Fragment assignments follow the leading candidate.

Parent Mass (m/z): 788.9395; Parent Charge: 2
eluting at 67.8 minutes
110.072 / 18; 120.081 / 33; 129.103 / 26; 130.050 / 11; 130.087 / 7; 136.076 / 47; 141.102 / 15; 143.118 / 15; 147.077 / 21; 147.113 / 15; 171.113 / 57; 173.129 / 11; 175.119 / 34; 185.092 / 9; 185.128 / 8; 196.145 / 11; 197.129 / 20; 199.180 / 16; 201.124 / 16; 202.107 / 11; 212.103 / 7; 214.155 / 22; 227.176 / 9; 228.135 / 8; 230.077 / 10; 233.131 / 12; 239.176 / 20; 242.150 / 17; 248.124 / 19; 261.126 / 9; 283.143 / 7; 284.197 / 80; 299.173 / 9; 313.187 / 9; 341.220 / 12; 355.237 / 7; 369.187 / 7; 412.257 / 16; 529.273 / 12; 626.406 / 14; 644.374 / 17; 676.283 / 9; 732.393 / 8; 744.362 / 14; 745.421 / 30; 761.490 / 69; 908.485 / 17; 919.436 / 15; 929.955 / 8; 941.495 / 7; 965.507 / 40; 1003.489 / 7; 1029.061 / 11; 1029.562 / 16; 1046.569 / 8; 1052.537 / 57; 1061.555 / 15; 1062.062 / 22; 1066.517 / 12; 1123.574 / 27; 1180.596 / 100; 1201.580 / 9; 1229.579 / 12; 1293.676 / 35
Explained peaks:
  175.119 y1
  644.374 y6
  745.421 y7
  908.485 y8
  965.507 y9
  1052.537 y10
  1123.574 y11
  1180.596 y12
  1293.676 y13
  171.113 b2
  284.197 b3
  1061.555 b12
  143.118 a2
  185.128 int. AI
  199.180 int. IL-CO
  227.176 int. IL
  242.150 int. LGA
  355.237 int. AILG
  136.076 imm. Y
First choice: VAILGASGYTGAELVR, 0.99
Mods: none
Calculated mass: 1575.8621 Da
Precursor mass error: +1.5 ppm
Protein: N-acetyl-gamma-glutamyl-phosphate reductase (NAG-PR, D8LSF8)
Residues: 13-28
Protein's organism: Ectocarpus siliculosus
Observed mass: 1575.864 Da

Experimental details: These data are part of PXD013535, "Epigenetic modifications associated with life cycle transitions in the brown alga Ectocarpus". Source organism: Ectocarpus siliculosus. Sample details: strain: Ec32; material: histones from isolated nuclei; extract: acid-extracted histones, SDS-PAGE gel band, protease digest. Protein digestion was performed with trypsin. Instrument = Q Exactive HF-X; fragmentation = HCD.